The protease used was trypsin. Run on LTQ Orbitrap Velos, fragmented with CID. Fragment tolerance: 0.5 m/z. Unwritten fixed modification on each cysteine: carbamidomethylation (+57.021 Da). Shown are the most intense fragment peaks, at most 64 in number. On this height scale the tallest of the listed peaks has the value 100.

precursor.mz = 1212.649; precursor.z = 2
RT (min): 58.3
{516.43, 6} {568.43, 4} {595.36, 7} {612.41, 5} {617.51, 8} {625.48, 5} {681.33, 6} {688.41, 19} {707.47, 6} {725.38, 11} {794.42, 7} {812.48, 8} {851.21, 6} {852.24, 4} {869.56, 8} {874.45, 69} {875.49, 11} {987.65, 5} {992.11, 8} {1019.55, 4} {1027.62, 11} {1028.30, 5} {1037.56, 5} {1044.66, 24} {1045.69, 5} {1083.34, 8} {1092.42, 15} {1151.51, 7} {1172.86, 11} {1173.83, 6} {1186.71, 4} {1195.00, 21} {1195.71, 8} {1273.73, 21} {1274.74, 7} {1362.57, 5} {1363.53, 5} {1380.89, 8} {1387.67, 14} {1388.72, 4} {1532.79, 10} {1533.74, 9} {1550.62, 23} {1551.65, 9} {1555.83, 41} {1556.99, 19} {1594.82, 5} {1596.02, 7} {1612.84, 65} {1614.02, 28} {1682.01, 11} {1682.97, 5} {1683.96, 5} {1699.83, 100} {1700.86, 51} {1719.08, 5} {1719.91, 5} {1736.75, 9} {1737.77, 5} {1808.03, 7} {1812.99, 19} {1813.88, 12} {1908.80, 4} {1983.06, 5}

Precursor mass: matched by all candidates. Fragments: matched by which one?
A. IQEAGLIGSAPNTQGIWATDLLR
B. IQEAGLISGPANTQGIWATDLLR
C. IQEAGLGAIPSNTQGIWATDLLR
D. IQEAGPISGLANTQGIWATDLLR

Option: B; peptide: IQEAGLISGPANTQGIWATDLLR. Compare the matched b and y ions: 26 for A, 28 for B, 22 for C and 20 for D.

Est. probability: 99%
Peak identities:
mz,ion
516.43,y4
617.51,y5
688.41,y6
874.45,y7
987.65,y8
1044.66,y9
1273.73,y11
1387.67,y12
1555.83,y14
1612.84,y15
1699.83,y16
1812.99,y17
1983.06,y19
992.11,y19++
1092.42,y21++
612.41,b6
725.38,b7
812.48,b8
869.56,b9
1037.56,b11
1151.51,b12
1380.89,b14
1736.75,b17
1808.03,b18
1594.82,y15-H2O
595.36,b6-NH3
707.47,b7-H2O
794.42,b8-H2O
1019.55,b11-H2O
1362.57,b14-H2O
1532.79,b16-H2O
1027.62,y20++ or y9-NH3
875.49,y7 13C
1045.69,y9 13C
1274.74,y11 13C
1388.72,y12 13C
1556.99,y14 13C
1614.02,y15 13C
1700.86,y16 13C
1737.77,b17 13C
1813.88,y17 13C